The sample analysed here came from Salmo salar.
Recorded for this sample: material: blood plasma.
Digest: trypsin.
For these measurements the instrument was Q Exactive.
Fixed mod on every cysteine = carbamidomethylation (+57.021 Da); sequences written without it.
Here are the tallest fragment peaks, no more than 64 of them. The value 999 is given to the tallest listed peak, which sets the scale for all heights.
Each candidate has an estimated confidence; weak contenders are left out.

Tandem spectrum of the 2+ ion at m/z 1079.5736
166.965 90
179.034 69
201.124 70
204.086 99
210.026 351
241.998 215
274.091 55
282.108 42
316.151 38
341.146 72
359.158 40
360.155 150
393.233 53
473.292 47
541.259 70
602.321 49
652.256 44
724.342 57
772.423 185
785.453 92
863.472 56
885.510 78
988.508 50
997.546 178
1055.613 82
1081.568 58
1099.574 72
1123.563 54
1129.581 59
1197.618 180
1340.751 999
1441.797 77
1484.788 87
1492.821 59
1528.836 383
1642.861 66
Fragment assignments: 473.292 = y4; 602.321 = y5 +E; 772.423 = y7 +GL; 885.510 = y8 +L; 1055.613 = y10 +GL; 1340.751 = y13 +PST; 1441.797 = y14 +T; 1528.836 = y15 +S; 359.158 = b4; 341.146 = b4-H2O; 201.124 = internal SI
Possible peptides: {"DGVSASISTPSTGLLGLELQGR": "90%"}
Elemental formula: C91H156N26O34 | Intensity explained: 47% | Stretches of unproven order: D1-S4, A5-I7, P10-T12, G13-L14, G16-L17, L19-R22